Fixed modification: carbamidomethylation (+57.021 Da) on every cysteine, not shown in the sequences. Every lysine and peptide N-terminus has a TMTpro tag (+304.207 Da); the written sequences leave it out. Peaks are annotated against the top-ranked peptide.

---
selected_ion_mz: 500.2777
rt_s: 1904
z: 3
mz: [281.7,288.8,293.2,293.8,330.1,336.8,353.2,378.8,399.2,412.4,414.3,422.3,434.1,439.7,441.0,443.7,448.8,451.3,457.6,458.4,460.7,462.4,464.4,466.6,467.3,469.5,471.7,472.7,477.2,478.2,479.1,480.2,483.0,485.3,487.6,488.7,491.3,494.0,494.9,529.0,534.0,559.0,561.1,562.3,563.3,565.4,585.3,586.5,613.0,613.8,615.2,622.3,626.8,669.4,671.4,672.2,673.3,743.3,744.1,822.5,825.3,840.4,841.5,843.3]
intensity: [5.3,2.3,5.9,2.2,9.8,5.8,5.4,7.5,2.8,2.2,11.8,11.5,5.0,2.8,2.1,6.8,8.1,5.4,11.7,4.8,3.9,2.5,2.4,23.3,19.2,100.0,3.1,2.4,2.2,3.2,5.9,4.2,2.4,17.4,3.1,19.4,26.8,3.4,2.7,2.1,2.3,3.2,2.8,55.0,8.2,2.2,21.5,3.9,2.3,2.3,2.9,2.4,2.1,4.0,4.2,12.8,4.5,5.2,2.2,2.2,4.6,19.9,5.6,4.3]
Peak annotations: 585.3: y5 | 672.2: y6 +S | 743.3: y7 +A | 840.4: y8 +P | 469.5: y9(2+) +P | 434.1: b1 +E | 562.3: b2 +Q | 330.1: b3(2+) +P | 414.3: b5(2+) +PA | 457.6: b6(2+) +S | 448.8: b6-H2O(2+) | 563.3: b2 M+1 | 586.5: y5 M+1 | 673.3: y6 M+1 | 841.5: y8 M+1
Ranked matches:
* EQPPASPEALR	0.99
Calculated mass: 1497.8112 Da
Intensity explained: 52%
Bonds covered: 6 of 10
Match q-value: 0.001
Protein: Proline dehydrogenase 1, mitochondrial (Prodh, Q9WU79)
Residues: 27-37
Protein's organism: Mus musculus
Precursor neutral mass: 1497.811 Da
Cleavage: one end was not made by the enzyme

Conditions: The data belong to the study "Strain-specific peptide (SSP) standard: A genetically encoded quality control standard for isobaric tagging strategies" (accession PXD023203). The biological material was derived from Mus musculus. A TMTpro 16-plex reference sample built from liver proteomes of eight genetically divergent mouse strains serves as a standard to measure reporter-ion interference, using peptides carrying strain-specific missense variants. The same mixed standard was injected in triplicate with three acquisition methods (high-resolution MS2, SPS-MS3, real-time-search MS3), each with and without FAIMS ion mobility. Sample conditions: material: liver; mixed channels: liver from 8 mouse strains (129S1/SvImJ, A/J, C57BL/6J, CAST/EiJ, NOD/ShiLtJ, NZO/HlLtJ, PWK/PhJ, WSB/EiJ). Proteins were proteolysed with trypsin. These are CID spectra acquired on Orbitrap Eclipse. Fragment tolerance: 0.5 m/z.